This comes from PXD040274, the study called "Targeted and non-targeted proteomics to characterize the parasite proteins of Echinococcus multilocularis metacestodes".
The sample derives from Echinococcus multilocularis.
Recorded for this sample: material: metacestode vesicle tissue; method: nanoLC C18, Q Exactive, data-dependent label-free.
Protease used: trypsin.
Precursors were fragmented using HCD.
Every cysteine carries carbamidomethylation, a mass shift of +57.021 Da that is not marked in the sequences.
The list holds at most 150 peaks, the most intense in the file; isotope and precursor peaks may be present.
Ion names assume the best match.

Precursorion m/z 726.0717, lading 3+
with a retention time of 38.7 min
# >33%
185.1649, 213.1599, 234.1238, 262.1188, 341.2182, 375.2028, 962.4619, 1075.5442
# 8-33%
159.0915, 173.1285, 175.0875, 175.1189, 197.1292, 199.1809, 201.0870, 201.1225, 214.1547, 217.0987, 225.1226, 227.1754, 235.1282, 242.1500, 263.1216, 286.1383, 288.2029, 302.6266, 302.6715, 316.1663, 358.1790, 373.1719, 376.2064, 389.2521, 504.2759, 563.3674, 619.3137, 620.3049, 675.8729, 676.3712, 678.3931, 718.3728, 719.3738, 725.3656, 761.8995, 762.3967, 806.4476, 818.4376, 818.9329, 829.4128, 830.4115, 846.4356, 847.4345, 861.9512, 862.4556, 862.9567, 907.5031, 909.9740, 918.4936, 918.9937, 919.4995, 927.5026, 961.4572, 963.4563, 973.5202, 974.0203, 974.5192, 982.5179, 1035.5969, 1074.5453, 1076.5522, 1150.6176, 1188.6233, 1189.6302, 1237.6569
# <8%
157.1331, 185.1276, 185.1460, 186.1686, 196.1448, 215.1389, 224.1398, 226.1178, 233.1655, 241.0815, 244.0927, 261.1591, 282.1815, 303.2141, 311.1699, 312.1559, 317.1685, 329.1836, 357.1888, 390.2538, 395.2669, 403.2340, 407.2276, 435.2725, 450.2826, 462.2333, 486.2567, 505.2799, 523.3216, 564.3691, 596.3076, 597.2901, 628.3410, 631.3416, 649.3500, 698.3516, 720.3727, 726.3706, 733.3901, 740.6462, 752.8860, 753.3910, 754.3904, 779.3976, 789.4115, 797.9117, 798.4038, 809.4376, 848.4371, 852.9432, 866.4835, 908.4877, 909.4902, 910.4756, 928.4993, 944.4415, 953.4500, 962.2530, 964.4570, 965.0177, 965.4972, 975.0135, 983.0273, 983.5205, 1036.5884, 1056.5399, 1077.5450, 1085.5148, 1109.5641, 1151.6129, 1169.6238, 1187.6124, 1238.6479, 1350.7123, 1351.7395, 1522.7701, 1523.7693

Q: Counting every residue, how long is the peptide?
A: The peptide is 19 residues long.

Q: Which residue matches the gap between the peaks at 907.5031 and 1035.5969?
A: Gap 128.0938: lysine (K), residue mass 128.0950.

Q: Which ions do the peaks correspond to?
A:
* 303.2141 = y2 +RK
* 450.2826 = y3 +F
* 563.3674 = y4 +I
* 282.1815 = y4^2+
* 678.3931 = y5 +D
* 806.4476 = y6 +Q
* 907.5031 = y7 +T
* 1035.5969 = y8 +K
* 1150.6176 = y9 +D
* 1237.6569 = y10 +S
* 1350.7123 = y11 +L
* 675.8729 = y11^2+
* 733.3901 = y12^2+ +D
* 1522.7701 = y13 +G
* 761.8995 = y13^2+
* 818.4376 = y14^2+ +L
* 861.9512 = y15^2+ +S
* 918.4936 = y16^2+ +L
* 982.5179 = y17^2+ +Q
* 213.1599 = b2 +VI
* 341.2182 = b3 +Q
* 789.4115 = y6-17
* 752.8860 = y13-18^2+
* 753.3910 = y13-17^2+
* 852.9432 = y15-18^2+
* 909.4902 = y16-18^2+
* 909.9740 = y16-17^2+
* 973.5202 = y17-18^2+
* 974.0203 = y17-17^2+
* 523.3216 = b5-18
* 809.4376 = b8-17
* 798.4038 = b15-18^2+
* 185.1649 = a2
* 286.1383 = internal LGD
* 311.1699 = internal QLS-18
* 329.1836 = internal QLS
* 373.1719 = internal SLGD
* 186.1686 = a2 isotope
* 564.3691 = y4 isotope
* 676.3712 = y11^2+ isotope
* 762.3967 = y13^2+ isotope
* 818.9329 = y14^2+ isotope
* 862.4556 = y15^2+ isotope
* 862.9567 = y15^2+ 2nd isotope
* 910.4756 = y16-17^2+ isotope
* 918.9937 = y16^2+ isotope
* 919.4995 = y16^2+ 2nd isotope
* 974.5192 = y17-17^2+ isotope
* 975.0135 = y17-17^2+ 2nd isotope
* 983.0273 = y17^2+ isotope
* 983.5205 = y17^2+ 2nd isotope
* 1151.6129 = y9 isotope
* 1523.7693 = y13 isotope

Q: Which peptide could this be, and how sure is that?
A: VIQLSLGDLSDKTQDIFRK [99%]
Likely co-fragmented peptide: NFIIDQVDDTLR (2+, m/z 724.87): y1 175.1189, b2 262.1188, y2 288.2029, b3 375.2028, y3 389.2521, y4 504.2759, y6 718.3728, y7 846.4356, y8 961.4572, y9 1074.5453